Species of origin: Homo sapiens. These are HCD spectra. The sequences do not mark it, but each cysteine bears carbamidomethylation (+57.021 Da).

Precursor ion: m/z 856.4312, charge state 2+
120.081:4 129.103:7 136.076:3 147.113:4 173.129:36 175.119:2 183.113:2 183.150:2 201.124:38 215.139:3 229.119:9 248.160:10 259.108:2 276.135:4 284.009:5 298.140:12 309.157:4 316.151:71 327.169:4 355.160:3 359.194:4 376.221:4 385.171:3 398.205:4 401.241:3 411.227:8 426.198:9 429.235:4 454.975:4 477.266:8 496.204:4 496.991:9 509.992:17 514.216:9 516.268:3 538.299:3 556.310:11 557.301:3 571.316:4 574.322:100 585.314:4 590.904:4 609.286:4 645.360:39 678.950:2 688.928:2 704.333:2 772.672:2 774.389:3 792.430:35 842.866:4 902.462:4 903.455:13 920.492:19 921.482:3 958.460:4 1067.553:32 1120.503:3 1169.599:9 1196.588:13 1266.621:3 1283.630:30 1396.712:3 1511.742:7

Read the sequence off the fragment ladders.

Converting the precursor at m/z 856.4312 (2+) to neutral mass gives 1710.848 Da.

From a start of water plus a proton (19.018), the y ions read from the C-terminal end:
y1 147.113: +128.095 = K
y2 248.160: +101.047 = T
y3 376.221: +128.061 = Q
y4 477.266: +101.045 = T
y5 574.322: +97.056 = P
y6 645.360: +71.038 = A
y7 792.430: +147.070 = F
y8 920.492: +128.062 = Q
y9 1067.553: +147.061 = F
y10 1196.588: +129.035 = E
y11 1283.630: +87.042 = S
y12 1396.712: +113.082 = L/I
y13 1511.742: +115.030 = D
Between the last y ion and the whole peptide (MH+): 200.11 = a gap (could be L/I + S, or T + V, in either order)

b ions: N-terminus first, starting mass one proton (1.007):
b2 201.124: +200.117 = a gap (could be L/I + S, or T + V, in either order)
b3 316.151: +115.027 = D
b4 429.235: +113.084 = L/I
b5 516.268: +87.033 = S

Together the steps give <gap 200.117>DLSEFQFAPTQTK, with each open stretch written as its mass. Each L may be isoleucine.

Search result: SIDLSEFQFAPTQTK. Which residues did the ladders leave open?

200.117 Da is SI, whose residues add up to 200.116.
Its calculated mass is 1710.846 Da, and the precursor gives 1710.848.

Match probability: 99%
Annotated peaks: y1 at 147.113, y2 at 248.160, y3 at 376.221, y4 at 477.266, y5 at 574.322, y6 at 645.360, y7 at 792.430, y8 at 920.492, y9 at 1067.553, y10 at 1196.588, y11 at 1283.630, y12 at 1396.712, y13 at 1511.742, b2 at 201.124, b3 at 316.151, b4 at 429.235, b5 at 516.268, y1-H2O at 129.103, y3-NH3 at 359.194, y5-H2O at 556.310, y5-NH3 at 557.301, y8-NH3 at 903.455, b2-H2O at 183.113, b3-H2O at 298.140, b4-H2O at 411.227, a2 at 173.129, a4 at 401.241, internal-ID at 229.119, internal-FQ at 276.135, internal-PTQ-H2O at 309.157, internal-PTQ at 327.169, internal-APTQ at 398.205, imm. F at 120.081